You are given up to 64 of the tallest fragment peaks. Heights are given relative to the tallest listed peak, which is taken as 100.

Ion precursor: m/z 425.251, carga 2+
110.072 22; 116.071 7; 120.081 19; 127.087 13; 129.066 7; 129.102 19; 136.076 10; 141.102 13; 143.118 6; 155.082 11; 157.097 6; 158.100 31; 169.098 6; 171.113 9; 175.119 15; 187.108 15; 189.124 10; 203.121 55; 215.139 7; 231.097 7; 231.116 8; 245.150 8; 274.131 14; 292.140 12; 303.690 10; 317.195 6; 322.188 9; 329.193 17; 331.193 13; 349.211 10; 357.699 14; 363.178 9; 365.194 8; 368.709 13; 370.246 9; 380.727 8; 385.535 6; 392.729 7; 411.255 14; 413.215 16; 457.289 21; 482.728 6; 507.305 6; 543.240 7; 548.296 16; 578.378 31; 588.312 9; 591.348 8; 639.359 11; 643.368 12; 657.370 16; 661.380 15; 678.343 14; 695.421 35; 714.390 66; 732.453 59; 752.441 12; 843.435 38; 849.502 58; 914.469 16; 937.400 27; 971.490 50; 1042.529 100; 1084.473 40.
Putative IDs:
1. GPHAGKLVA (near certain)
Modifications: none; Formula: C38H64N12O10; Bonds covered: 6 of 8; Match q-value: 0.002; Species: Homo sapiens; Measured neutral mass: 848.487 Da; Residues whose order the peaks leave open: G1-P2, G5-K6
Interpreted peaks:
110.072 22 <immonium H>; 116.071 7 <?>; 120.081 19 <?>; 127.087 13 <a2>; 129.066 7 <?>; 129.102 19 <?>; 136.076 10 <?>; 141.102 13 <?>; 143.118 6 <?>; 155.082 11 <b2>; 157.097 6 <?>; 158.100 31 <?>; 169.098 6 <?>; 171.113 9 <y2-H2O>; 175.119 15 <?>; 187.108 15 <?>; 189.124 10 <y2>; 203.121 55 <?>; 215.139 7 <?>; 231.097 7 <?>; 231.116 8 <?>; 245.150 8 <?>; 274.131 14 <b3-H2O>; 292.140 12 <b3>; 303.690 10 <?>; 317.195 6 <?>; 322.188 9 <b7-H2O++>; 329.193 17 <?>; 331.193 13 <b7++>; 349.211 10 <?>; 357.699 14 <?>; 363.178 9 <b4>; 365.194 8 <?>; 368.709 13 <?>; 370.246 9 <?>; 380.727 8 <b8++>; 385.535 6 <?>; 392.729 7 <?>; 411.255 14 <?>; 413.215 16 <?>; 457.289 21 <?>; 482.728 6 <?>; 507.305 6 <?>; 543.240 7 <?>; 548.296 16 <b6>; 578.378 31 <?>; 588.312 9 <?>; 591.348 8 <?>; 639.359 11 <?>; 643.368 12 <b7-H2O>; 657.370 16 <?>; 661.380 15 <b7>; 678.343 14 <?>; 695.421 35 <y7>; 714.390 66 <?>; 732.453 59 <?>; 752.441 12 <?>; 843.435 38 <?>; 849.502 58 <?>; 914.469 16 <?>; 937.400 27 <?>; 971.490 50 <?>; 1042.529 100 <?>; 1084.473 40 <?>.

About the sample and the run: Material from Homo sapiens was analysed. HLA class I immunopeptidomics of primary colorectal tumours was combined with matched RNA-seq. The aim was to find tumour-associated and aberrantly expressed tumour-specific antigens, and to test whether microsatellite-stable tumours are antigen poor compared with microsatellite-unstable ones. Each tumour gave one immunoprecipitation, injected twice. Recorded for this sample: material: primary tumor tissue (colon); clinical group: colorectal adenocarcinoma; extract: HLA class I peptides (W6/32 immunoprecipitation). No protease digestion was performed before the peptides were measured. The mass spectrometer was Orbitrap Ascend.